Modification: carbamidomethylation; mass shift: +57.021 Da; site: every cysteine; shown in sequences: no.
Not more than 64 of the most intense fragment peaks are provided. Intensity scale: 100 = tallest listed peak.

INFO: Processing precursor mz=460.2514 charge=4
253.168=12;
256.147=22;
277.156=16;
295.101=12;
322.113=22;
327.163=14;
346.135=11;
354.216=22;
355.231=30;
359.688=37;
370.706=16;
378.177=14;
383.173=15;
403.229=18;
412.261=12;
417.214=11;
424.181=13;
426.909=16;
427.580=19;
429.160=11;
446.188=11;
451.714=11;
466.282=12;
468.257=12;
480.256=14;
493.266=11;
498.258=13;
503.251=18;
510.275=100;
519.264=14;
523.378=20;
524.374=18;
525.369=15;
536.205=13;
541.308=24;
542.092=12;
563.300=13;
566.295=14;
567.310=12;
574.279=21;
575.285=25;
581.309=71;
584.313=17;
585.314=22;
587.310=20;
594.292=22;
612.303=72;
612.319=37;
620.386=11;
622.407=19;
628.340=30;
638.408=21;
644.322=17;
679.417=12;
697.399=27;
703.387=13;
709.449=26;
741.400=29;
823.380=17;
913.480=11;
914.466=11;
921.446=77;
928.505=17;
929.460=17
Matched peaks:
y5: 541.308
y6 +S: 628.340
y9 +GDL: 913.480
b4: 468.257
b6 +GS: 612.303
y4-H2O: 466.282
y10-NH3 2+: 498.258
b6-H2O: 594.292
a6: 584.313
Hits:
1. VRPDGSITVGDLSGSIHK (prob. 0.90)
Modifications: none | Calculated mass: 1836.9694 Da | Precursor mass error: +3.9 ppm | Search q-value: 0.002 | Source protein: DNA methyltransferase CcrM (ccrMIM, B8GZ33) | Position in protein: 301-318 | Taxon: Caulobacter vibrioides | Measured neutral mass: 1836.976 Da

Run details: Sampled organism(s): Caulobacter vibrioides NA1000. Cleavage enzyme: trypsin. The measurements were made on timsTOF Pro.